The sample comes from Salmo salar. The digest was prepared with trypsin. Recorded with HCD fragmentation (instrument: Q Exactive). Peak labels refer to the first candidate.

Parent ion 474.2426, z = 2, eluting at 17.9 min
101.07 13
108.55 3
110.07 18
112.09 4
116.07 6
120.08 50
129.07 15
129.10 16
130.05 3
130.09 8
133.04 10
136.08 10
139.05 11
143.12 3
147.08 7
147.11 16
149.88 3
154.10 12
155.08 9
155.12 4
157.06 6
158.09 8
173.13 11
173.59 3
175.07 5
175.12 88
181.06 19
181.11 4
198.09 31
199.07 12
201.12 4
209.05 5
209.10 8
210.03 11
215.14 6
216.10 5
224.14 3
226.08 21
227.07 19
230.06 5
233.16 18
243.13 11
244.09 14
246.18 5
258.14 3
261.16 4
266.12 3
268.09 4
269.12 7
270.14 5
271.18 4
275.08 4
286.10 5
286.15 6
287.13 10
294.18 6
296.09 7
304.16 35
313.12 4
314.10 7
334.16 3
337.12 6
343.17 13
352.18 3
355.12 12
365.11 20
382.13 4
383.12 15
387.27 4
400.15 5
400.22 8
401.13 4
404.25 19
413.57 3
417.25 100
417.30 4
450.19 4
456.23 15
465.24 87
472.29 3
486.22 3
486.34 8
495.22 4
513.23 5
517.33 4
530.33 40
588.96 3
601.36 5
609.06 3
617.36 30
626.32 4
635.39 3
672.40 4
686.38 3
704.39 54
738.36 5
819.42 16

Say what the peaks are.
y1 at 175.12, y2 at 304.16, y3 at 417.25, y4 at 530.33, y5 at 617.36, y6 at 704.39, y7 at 819.42, b2 at 244.09, y1-NH3 at 158.09, y2-H2O at 286.15, y2-NH3 at 287.13, y3-NH3 at 400.22, y6-H2O at 686.38, b2-H2O at 226.08, b2-NH3 at 227.07, b3-H2O at 313.12, b3-NH3 at 314.10, b4-H2O at 400.15, b4-NH3 at 401.13, b5-H2O at 513.23, b6-H2O at 626.32, a1 at 101.07, a2 at 216.10, parent-H2O(2+) at 465.24, internal-SS-CO at 147.08, internal-SS-H2O at 157.06, internal-SI-CO at 173.13, internal-SS at 175.07, internal-SI at 201.12, internal-LE-CO at 215.14, internal-LE at 243.13, imm. R-NH3 at 112.09

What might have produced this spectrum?
QDSSILER
Confidence: confident